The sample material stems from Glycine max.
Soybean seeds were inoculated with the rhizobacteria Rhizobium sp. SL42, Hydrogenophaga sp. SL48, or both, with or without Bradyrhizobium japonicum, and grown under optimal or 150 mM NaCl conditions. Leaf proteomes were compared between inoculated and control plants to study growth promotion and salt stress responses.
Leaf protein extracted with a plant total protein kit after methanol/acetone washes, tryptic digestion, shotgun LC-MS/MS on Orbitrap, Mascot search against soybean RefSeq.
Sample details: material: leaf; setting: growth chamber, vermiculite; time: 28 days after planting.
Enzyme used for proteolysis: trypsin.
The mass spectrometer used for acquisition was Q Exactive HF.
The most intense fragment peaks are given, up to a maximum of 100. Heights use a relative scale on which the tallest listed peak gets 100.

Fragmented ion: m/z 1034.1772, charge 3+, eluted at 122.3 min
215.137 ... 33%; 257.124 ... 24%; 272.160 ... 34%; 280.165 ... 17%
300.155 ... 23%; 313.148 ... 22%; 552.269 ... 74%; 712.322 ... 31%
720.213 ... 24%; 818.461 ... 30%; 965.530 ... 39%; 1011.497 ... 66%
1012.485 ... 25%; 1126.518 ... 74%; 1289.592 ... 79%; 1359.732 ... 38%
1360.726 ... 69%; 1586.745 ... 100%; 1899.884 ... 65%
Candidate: TIGAQMFDKPLPNTPTVYDWLYSGETR - 90%
Molecular formula: C141H210N34O43S
Monoisotopic mass: 3099.5012 Da
Matched intensity: 56%
Order not shown by the fragments: T1-I2, A4-T14, P15-V17, W20-L21, Y22-R27
Ions assigned:
| m/z | ion |
|---|---|
| 215.137 | b2 |
| 257.124 | GAQ internal |
| 272.160 | b3 |
| 300.155 | TPT internal |
| 313.148 | PNT internal |
| 712.322 | y6 |
| 1011.497 | y8 |
| 1126.518 | y9 |
| 1289.592 | y10 |
| 1586.745 | y13 |